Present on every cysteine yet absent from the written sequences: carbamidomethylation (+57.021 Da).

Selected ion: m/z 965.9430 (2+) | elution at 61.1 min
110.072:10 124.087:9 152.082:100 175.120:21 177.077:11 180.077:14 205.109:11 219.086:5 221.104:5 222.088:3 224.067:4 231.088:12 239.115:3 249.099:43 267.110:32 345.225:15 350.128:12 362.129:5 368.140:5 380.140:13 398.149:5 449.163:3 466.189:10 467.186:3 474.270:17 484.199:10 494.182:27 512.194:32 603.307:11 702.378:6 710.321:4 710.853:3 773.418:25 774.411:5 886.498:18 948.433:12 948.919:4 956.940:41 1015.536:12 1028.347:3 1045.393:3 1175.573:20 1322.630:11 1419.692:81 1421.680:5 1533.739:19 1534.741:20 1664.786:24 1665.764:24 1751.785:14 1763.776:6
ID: (+42.01)-HSMNPFCEIAVEEAVR
Certainty: 90%
PTMs: acetylation on the N-terminus; Chemical formula: C82H127N23O27S2; Error: +0.1 ppm; Intensity explained: 80%; Bonds covered: 14 of 15; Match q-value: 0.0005; From protein: Electron transfer flavoprotein subunit beta (ETFB, P38117); Measured neutral mass: 1929.871 Da; Order not fixed by the main ion series: A14-V15
Fragment ions:
  152.082 a1
  1419.692 y12
  249.099 b2-H2O
  956.940 prec-H2O++
  267.110 b2
  512.194 b4
  494.182 b4-H2O
  773.418 y7
  1664.786 y14
  175.120 y1
  1534.741 y13 13C
  1175.573 y10
  1533.739 y13
  886.498 y8
  474.270 y4
  345.225 y3
  1751.785 y15
  180.077 b1
  380.140 b3-H2O
  1015.536 y9
  1322.630 y11
  603.307 y5
  110.072 H immonium
  484.199 a4
  702.378 y6
  398.149 b3
  1028.347 b8-NH3
  1045.393 b8
  239.115 a2

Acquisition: Biological source: Homo sapiens. The sample: run type: fraction series; material: kidney cortex biopsy, pooled; fraction: gel slice 18. The protein sample was treated with trypsin for digestion. The instrument in this experiment was Q Exactive HF.